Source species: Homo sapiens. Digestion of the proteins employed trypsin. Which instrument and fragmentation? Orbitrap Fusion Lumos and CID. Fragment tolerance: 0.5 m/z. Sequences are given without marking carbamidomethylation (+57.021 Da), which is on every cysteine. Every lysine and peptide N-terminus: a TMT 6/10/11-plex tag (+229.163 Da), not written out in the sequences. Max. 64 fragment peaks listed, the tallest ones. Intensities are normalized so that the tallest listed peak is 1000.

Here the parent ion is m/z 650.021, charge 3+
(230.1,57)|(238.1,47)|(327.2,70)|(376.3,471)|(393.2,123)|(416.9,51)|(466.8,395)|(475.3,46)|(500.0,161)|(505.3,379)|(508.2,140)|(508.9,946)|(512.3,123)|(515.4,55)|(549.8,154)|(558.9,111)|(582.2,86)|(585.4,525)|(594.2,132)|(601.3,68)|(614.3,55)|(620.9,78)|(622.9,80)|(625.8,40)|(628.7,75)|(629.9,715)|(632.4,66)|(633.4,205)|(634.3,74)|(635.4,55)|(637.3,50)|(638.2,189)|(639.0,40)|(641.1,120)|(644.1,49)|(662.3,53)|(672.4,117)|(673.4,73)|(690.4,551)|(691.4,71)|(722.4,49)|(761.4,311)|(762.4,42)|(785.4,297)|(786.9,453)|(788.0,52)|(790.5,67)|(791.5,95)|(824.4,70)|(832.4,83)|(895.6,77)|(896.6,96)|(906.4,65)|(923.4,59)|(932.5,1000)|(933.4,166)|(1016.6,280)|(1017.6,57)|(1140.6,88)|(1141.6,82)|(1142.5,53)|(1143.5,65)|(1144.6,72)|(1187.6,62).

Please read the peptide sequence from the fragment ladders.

The precursor at m/z 650.021, charge 3+, has a neutral mass of 1947.041 Da.

The y ladder begins at 19.018 (water plus a proton) and is read from the C-terminus:
y1 376.3: +357.3 = K(+229.16)
y2 505.3: +129.0 = E
y3 633.4: +128.1 = Q
y4 690.4: +57.0 = G
y5 761.4: +71.0 = A
y6 832.4: +71.0 = A
y8 1016.6: +184.2 = a gap that may be A + L/I, or P + S (this step gives no order)
Gap from the last y ion to MH+: 931.4 = residues left unassigned

The b-ion series, read from the N-terminus, with a start of 1.007 (one proton):
b ion 601.3: +600.3 = residues left unassigned
b ion 672.4: +71.1 = A
b ion 785.4: +113.0 = L/I
b ion 932.5: +147.1 = tentatively F, or M(+15.99)
b ion 1187.6: +255.1 = a gap that may be R + V (this step gives no order)

These steps get as far as [600.3 Da]AL[147.1 Da][184.2 Da]AAGQEK, leaving the gaps open. Read L as L or I.

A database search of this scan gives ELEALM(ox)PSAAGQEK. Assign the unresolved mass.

- (tmt)-ELE: calculated 600.332, observed 600.3
- M(ox): calculated 147.035, observed 147.1
- PS: calculated 184.085, observed 184.2
Peptide mass: 1947.039 Da (calculated).

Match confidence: 99%
Peaks accounted for:
y1	376.3
b5 2+	393.2
y6 2+	416.9
b6 2+	466.8
y2	505.3
y8 2+	508.9
b7 2+	515.4
b8-H2O 2+	549.8
b8 2+	558.9
y9 2+	582.2
b9-H2O 2+	585.4
b9 2+	594.2
b3	601.3
b10-H2O 2+	620.9
b10 2+	629.9
y3	633.4
y3 13C	634.3
y10 2+	639.0
b4	672.4
y4	690.4
y4 13C	691.4
b12 2+	722.4
y5	761.4
y5 13C	762.4
b5	785.4
b13 2+	786.9
y6	832.4
b6	932.5
b6 13C	933.4
y8	1016.6
y8 13C	1017.6
b9	1187.6